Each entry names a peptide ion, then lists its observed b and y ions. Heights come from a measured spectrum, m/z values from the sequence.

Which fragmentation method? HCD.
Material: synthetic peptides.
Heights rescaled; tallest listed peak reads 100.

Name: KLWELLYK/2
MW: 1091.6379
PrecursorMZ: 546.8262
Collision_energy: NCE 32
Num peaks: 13
147.113 30 y1+
242.186 11 b2+
310.176 41 y2+
423.260 18 y3+
428.266 5 b3+
536.344 20 y4+
557.308 5 b4+
665.387 18 y5+
670.392 15 b5+
783.476 21 b6+
851.466 100 y6+
946.540 9 b7+
964.550 54 y7+

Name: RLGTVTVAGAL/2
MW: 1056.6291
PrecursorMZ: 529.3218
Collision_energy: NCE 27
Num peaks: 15
132.102 45 y1+
203.139 26 y2+
260.160 10 y3+
314.692 2 b6++
331.198 11 y4+
364.227 16 b7++
399.745 45 b8++
428.262 47 b4+
463.775 7 b10++
527.330 6 b5+
628.378 19 b6+
727.446 44 b7+
798.483 51 b8+
855.505 100 b9+
926.542 58 b10+

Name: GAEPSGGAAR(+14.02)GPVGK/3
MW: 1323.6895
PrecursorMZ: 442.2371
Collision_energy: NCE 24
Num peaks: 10
129.066 13 b2+
204.134 2 y2+
258.108 5 b3+
413.748 2 y9++
442.259 13 y10++
485.775 21 y11++
534.301 100 y12++
598.823 6 y13++
883.511 1 y10+
970.543 2 y11+

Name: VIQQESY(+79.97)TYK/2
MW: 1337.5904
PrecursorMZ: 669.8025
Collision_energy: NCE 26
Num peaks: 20
147.113 10 y1+
213.160 55 b2+
310.176 10 y2+
341.218 37 b3+
411.224 16 y3+
435.668 3 y6++
469.277 7 b4+
499.697 4 y7++
563.726 100 y8++
598.320 9 b5+
620.268 33 y9++
654.253 15 y4+
685.352 1 b6+
741.286 56 y5+
870.328 40 y6+
928.381 2 b7+
998.387 31 y7+
1029.429 2 b8+
1126.445 19 y8+
1239.529 4 y9+

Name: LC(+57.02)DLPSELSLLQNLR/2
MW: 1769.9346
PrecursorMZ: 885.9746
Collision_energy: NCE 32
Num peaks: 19
175.119 4 y1+
274.122 20 b2+
288.203 2 y2+
389.149 100 b3+
402.246 5 y3+
502.233 6 b4+
530.305 8 y4+
635.362 7 y11++
643.389 9 y5+
691.904 2 y12++
756.473 6 y6+
815.360 2 b7+
843.505 18 y7+
956.589 13 y8+
1085.631 5 y9+
1172.663 10 y10+
1269.716 99 y11+
1382.800 5 y12+
1497.827 10 y13+

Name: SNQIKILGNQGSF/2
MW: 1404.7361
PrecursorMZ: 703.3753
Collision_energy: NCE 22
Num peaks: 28
166.086 24 y1+
202.082 14 b2+
253.118 34 y2+
310.140 22 y3+
330.141 43 b3+
438.198 24 y4+
443.225 46 b4+
484.780 3 b9++
548.809 22 b10++
552.241 16 y5+
571.320 7 b5+
577.320 40 b11++
602.838 17 y11++
609.263 81 y6+
620.836 57 b12++
659.859 2 y12++
684.404 45 b6+
722.347 31 y7+
797.488 100 b7+
835.431 15 y8+
854.509 15 b8+
963.526 38 y9+
968.552 18 b9+
1076.610 17 y10+
1096.611 21 b10+
1153.632 13 b11+
1204.668 5 y11+
1240.664 3 b12+

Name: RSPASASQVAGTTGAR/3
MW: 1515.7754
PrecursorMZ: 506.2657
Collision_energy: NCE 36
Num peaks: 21
175.119 15 y1+
244.140 4 b2+
250.135 2 b5++
285.653 6 b6++
303.178 7 y3+
329.169 7 b7++
393.199 3 b8++
404.225 9 y4+
412.230 17 b4+
442.733 3 b9++
499.262 25 b5+
505.273 10 y5+
506.762 4 b11++
562.294 74 y6+
570.299 40 b6+
633.331 100 y7+
657.331 16 b7+
732.400 32 y8+
785.390 92 b8+
860.458 4 y9+
884.458 5 b9+

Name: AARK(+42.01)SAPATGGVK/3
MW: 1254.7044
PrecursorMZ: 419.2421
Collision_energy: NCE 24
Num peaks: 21
143.081 2 b2+
147.113 3 y1+
235.148 2 b4++
278.664 11 b5++
299.183 2 b3+
303.203 1 y3+
314.182 17 b6++
315.184 82 y7++
350.703 1 y8++
360.224 5 y4+
362.709 4 b7++
461.272 18 y5+
469.288 6 b4+
532.309 18 y6+
556.320 20 b5+
557.322 7 y11++
592.841 3 y12++
627.357 49 b6+
629.362 100 y7+
700.399 3 y8+
795.447 1 b8+